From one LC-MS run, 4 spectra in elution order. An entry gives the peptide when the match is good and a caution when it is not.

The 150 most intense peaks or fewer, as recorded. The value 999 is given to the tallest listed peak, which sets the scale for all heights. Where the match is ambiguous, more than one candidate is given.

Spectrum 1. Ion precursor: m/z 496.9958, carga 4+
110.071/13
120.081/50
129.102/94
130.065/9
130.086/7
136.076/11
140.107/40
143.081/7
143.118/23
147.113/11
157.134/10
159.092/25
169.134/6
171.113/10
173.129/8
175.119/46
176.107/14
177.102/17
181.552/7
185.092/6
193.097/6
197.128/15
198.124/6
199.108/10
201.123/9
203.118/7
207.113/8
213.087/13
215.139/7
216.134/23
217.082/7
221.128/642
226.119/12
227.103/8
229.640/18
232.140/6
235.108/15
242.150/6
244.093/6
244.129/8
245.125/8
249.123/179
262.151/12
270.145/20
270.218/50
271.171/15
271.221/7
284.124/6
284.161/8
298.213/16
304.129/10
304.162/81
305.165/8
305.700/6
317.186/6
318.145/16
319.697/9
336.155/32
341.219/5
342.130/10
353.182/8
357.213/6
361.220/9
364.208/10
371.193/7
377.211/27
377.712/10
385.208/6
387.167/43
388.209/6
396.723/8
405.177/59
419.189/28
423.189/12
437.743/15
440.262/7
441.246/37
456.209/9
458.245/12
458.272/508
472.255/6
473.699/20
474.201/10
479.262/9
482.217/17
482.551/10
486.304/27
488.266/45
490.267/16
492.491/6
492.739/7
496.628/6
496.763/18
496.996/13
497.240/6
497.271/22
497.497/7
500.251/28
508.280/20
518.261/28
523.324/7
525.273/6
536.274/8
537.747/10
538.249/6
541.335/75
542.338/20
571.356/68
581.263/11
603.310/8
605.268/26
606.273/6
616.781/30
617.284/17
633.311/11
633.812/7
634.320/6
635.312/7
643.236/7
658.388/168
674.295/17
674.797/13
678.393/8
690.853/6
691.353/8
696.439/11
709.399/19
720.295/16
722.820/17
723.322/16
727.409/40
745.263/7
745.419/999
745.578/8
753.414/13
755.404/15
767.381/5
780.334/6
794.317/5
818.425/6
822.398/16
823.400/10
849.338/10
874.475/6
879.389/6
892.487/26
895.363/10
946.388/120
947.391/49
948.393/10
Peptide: K[+56.0262]IKDPDASKPEDWDER
Chance of being right: 30%
Other contenders: KIK[+56.0262]DPDASKPEDWDER (10%); something unlisted (60%)
Too few site-determining ions to place the modification firmly.
Peak annotations for the first candidate: 157.134: a1; 159.092: imm. W; 175.119: y1; 270.218: a2; 271.171: b4^2; 271.221: a2+i; 298.213: b2; 304.162: y2; 305.165: y2+i; 319.697: b5^2; 377.211: b6^2; 377.712: b6^2+i; 419.189: y3; 473.699: y7^2; 474.201: y7^2+i; 482.217: y12^3; 482.551: y12^3+i; 492.491: p-H2O^4; 492.739: p-NH3^4; 496.996: p^4; 523.324: b4-H2O; 537.747: y8^2; 538.249: y8^2+i; 541.335: b4; 542.338: b4+i; 581.263: y9^2; 605.268: y4; 606.273: y4+i; 616.781: y10^2; 617.284: y10^2+i; 674.295: y11^2; 674.797: y11^2+i; 690.853: b12^2; 691.353: b12^2+i; 720.295: y5; 722.820: y12^2; 723.322: y12^2+i; 753.414: b6; 780.334: y13^2; 849.338: y6; 946.388: y7; 947.391: y7+i; 948.393: y7+2i

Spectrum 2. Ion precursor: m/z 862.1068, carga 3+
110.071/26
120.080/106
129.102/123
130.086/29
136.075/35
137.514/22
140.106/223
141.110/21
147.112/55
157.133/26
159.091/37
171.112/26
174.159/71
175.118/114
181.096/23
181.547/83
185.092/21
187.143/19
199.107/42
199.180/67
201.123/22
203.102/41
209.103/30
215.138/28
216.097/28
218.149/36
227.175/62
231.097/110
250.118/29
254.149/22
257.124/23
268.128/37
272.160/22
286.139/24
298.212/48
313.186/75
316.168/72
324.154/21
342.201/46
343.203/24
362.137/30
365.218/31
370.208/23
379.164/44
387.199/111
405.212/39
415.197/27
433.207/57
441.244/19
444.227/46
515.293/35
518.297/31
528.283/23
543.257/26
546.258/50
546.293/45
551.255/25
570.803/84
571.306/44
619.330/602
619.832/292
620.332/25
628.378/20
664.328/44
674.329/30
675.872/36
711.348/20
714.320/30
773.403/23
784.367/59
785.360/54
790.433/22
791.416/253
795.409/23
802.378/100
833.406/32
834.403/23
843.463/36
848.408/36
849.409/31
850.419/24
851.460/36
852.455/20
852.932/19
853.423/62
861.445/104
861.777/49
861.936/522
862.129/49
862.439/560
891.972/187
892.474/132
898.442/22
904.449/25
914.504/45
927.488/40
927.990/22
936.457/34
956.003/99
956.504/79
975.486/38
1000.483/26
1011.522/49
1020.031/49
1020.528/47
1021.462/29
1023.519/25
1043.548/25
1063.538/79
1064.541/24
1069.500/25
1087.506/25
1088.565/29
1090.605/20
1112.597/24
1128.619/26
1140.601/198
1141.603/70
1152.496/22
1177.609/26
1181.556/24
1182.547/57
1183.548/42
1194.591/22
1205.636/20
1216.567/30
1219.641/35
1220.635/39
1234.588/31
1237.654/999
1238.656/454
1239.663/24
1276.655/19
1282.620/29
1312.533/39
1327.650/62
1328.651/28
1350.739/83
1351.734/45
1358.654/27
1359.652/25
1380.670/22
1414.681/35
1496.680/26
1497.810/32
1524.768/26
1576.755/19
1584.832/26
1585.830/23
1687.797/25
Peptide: TEMK[+56.0262]QGAPTSFLPPEASQLKPDR
Chance of being right: 90%
Peak annotations: 120.080: imm. F; 171.112: internal PT-CO; 175.118: y1; 181.096: internal PT-H2O; 199.107: internal PT; 203.102: a2; 216.097: internal SQ; 231.097: b2; 257.124: internal QGA; 268.128: internal PTS-H2O; 286.139: internal PTS; 313.186: internal K[+56.0262]Q; 316.168: internal MK[+56.0262]; 324.154: internal PPE; 362.137: b3; 370.208: y6-NH3^2; 387.199: y3; 433.207: internal PTSF; 441.244: internal K[+56.0262]QGA; 444.227: internal MK[+56.0262]Q; 515.293: y4; 546.258: b4; 546.293: internal PTSFL; 570.803: y10^2; 571.306: y10^2+i; 619.330: y11^2; 619.832: y11^2+i; 620.332: y11^2+2i; 628.378: y5; 675.872: y12^2; 714.320: b6-NH3; 784.367: b7-H2O; 802.378: b7; 843.463: y7; 891.972: y16^2; 892.474: y16^2+i; 914.504: y8; 927.488: y17^2; 927.990: y17^2+i; 956.003: y18^2; 956.504: y18^2+i; 1000.483: b9; 1011.522: y19-NH3^2; 1020.031: y19^2; 1020.528: y19^2+i; 1043.548: y9; 1069.500: b10-H2O; 1087.506: b10; 1140.601: y10; 1141.603: y10+i; 1177.609: y21^2; 1216.567: b11-H2O; 1219.641: y11-H2O; 1220.635: y11-NH3; 1234.588: b11; 1237.654: y11; 1238.656: y11+i; 1239.663: y11+2i; 1350.739: y12; 1351.734: y12+i; 1497.810: y13; 1584.832: y14; 1585.830: y14+i

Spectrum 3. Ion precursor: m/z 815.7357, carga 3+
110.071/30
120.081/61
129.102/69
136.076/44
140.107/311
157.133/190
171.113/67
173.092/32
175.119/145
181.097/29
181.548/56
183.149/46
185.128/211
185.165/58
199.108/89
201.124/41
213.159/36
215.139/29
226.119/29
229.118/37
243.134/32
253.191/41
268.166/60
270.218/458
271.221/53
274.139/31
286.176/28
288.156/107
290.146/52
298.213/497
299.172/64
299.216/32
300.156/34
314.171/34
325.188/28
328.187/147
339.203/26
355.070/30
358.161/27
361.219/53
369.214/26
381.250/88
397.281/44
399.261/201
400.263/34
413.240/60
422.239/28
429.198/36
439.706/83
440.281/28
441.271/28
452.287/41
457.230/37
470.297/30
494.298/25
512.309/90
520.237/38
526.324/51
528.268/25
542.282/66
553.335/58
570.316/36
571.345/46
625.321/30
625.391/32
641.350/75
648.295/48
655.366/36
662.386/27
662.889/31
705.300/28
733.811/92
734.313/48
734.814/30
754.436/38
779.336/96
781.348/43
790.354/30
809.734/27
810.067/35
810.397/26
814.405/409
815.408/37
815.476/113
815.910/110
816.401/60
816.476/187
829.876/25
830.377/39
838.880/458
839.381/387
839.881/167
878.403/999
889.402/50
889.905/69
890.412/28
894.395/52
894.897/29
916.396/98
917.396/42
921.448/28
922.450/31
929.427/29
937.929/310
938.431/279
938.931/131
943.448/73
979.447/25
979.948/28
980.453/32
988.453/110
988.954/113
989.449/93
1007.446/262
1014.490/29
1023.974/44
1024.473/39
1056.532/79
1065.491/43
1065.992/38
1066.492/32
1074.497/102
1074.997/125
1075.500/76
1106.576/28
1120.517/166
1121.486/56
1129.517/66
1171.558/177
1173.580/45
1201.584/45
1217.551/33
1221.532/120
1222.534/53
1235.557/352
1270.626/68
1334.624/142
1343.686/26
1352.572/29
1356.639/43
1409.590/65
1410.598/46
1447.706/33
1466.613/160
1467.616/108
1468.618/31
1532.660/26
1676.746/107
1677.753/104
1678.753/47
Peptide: K[+56.0262]LTATPTPLGGMTGFHMQTEDR
Chance of being right: 90%
Peak annotations: 110.071: imm. H; 120.081: imm. F; 157.133: a1; 171.113: internal LG; 173.092: internal TA; 175.119: y1; 181.097: internal TP-H2O; 199.108: internal TP; 215.139: internal LT; 268.166: internal PLG; 270.218: a2; 271.221: a2+i; 274.139: internal TAT; 286.176: b5^2; 290.146: y2; 298.213: b2; 299.216: b2+i; 300.156: internal TPT; 325.188: internal PLGG; 369.214: internal TPLG; 381.250: b3-H2O; 399.261: b3; 400.263: b3+i; 452.287: b4-H2O; 470.297: b4; 520.237: y4; 553.335: b5-H2O; 571.345: b5; 648.295: y5; 705.300: y12^2; 733.811: y13^2; 734.313: y13^2+i; 734.814: y13^2+2i; 779.336: y6; 781.348: y14-H2O^2; 790.354: y14^2; 809.734: p-H2O^3; 810.067: p-H2O^3+i; 810.397: p-H2O^3+2i; 829.876: y15-H2O^2; 830.377: y15-H2O^2+i; 838.880: y15^2; 839.381: y15^2+i; 839.881: y15^2+2i; 889.402: y16^2; 889.905: y16^2+i; 890.412: y16^2+2i; 916.396: y7; 917.396: y7+i; 937.929: y17^2; 938.431: y17^2+i; 938.931: y17^2+2i; 979.447: y18-H2O^2; 979.948: y18-H2O^2+i; 980.453: y18-H2O^2+2i; 988.453: y18^2; 988.954: y18^2+i; 989.449: y18^2+2i; 1023.974: y19^2; 1024.473: y19^2+i; 1065.491: y20-H2O^2; 1065.992: y20-H2O^2+i; 1066.492: y20-H2O^2+2i; 1074.497: y20^2; 1074.997: y20^2+i; 1075.500: y20^2+2i; 1221.532: y10; 1222.534: y10+i; 1352.572: y11; 1409.590: y12; 1410.598: y12+i; 1466.613: y13; 1467.616: y13+i; 1468.618: y13+2i; 1676.746: y15; 1677.753: y15+i; 1678.753: y15+2i

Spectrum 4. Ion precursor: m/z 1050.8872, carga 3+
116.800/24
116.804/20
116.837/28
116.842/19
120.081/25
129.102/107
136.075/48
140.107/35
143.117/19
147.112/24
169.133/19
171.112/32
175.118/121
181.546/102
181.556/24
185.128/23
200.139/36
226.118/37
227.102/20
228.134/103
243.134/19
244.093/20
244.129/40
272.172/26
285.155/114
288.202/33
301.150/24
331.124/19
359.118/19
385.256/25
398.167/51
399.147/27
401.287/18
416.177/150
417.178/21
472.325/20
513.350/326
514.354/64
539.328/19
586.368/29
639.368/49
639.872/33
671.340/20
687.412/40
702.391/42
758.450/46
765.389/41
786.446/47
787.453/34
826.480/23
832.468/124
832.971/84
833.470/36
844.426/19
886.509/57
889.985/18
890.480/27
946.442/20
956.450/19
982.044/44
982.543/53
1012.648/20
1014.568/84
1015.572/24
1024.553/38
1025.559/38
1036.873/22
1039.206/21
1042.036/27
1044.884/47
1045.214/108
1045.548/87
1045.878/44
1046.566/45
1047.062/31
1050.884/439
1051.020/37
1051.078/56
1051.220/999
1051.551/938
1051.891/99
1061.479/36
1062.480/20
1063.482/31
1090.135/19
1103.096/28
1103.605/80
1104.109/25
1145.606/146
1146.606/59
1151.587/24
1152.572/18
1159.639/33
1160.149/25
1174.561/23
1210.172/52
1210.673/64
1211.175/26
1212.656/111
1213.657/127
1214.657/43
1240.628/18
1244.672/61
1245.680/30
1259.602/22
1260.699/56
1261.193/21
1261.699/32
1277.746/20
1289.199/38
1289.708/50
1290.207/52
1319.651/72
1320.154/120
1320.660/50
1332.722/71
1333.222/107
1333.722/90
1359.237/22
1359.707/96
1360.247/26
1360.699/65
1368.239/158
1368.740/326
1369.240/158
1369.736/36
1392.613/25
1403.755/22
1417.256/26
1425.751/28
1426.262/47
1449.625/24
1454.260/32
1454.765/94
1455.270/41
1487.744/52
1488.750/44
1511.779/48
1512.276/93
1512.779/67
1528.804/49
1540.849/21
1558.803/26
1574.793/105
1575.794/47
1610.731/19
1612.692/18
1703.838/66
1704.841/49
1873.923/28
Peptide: KDGN[+0.9840]ASGTTLLEALDC[+57.0215]ILPPTRPTDKPLR
Chance of being right: 98%
Peak annotations: 175.118: y1; 185.128: internal AL; 226.118: b2-H2O; 227.102: b2-NH3; 243.134: internal LE; 244.093: internal GN[+0.9840]A; 244.129: b2; 288.202: y2; 301.150: b3; 331.124: internal GN[+0.9840]AS; 359.118: internal DGN[+0.9840]A; 385.256: y3; 398.167: b4-H2O; 399.147: b4-NH3; 416.177: b4; 417.178: b4+i; 513.350: y4; 514.354: y4+i; 639.368: y11^2; 639.872: y11^2+i; 826.480: y7; 832.468: y14^2; 832.971: y14^2+i; 833.470: y14^2+2i; 889.985: y15^2; 890.480: y15^2+i; 946.442: b10; 982.044: y17^2; 982.543: y17^2+i; 1044.884: p-H2O^3; 1045.214: p-NH3^3; 1045.548: p-NH3^3+i; 1045.878: p-NH3^3+2i; 1046.566: y18^2; 1047.062: y18^2+i; 1050.884: p^3; 1051.220: p^3+i; 1051.551: p^3+2i; 1051.891: p^3+3i; 1103.096: y19^2; 1159.639: y20^2; 1160.149: y20^2+i; 1210.172: y21^2; 1210.673: y21^2+i; 1211.175: y21^2+2i; 1259.602: b13; 1260.699: y22^2; 1261.193: y22^2+i; 1261.699: y22^2+2i; 1277.746: y11; 1289.199: y23^2; 1289.708: y23^2+i; 1290.207: y23^2+2i; 1319.651: b25^2; 1320.154: b25^2+i; 1320.660: b25^2+2i; 1332.722: y24^2; 1333.222: y24^2+i; 1333.722: y24^2+2i; 1359.237: y25-H2O^2; 1368.239: y25^2; 1368.740: y25^2+i; 1369.240: y25^2+2i; 1369.736: y25^2+3i; 1417.256: y26-NH3^2; 1425.751: y26^2; 1426.262: y26^2+i; 1454.260: y27^2; 1454.765: y27^2+i; 1455.270: y27^2+2i; 1511.779: y28^2; 1512.276: y28^2+i; 1512.779: y28^2+2i; 1873.923: b18

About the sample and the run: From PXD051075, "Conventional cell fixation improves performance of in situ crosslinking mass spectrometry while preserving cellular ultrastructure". The study covers Escherichia coli and Homo sapiens. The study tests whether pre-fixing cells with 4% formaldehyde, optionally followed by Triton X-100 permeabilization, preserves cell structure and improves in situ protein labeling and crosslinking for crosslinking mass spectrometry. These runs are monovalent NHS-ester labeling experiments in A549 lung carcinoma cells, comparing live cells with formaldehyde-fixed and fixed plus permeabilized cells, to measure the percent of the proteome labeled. Recorded for this sample: strain: A549; material: cells; treatment: no fixation; dose: 1 mM labeling reagent; time: 30 min labeling; medium: Ham's F-12K with 10% FBS. The proteins were cleaved with trypsin. Acquired on Orbitrap Eclipse with HCD.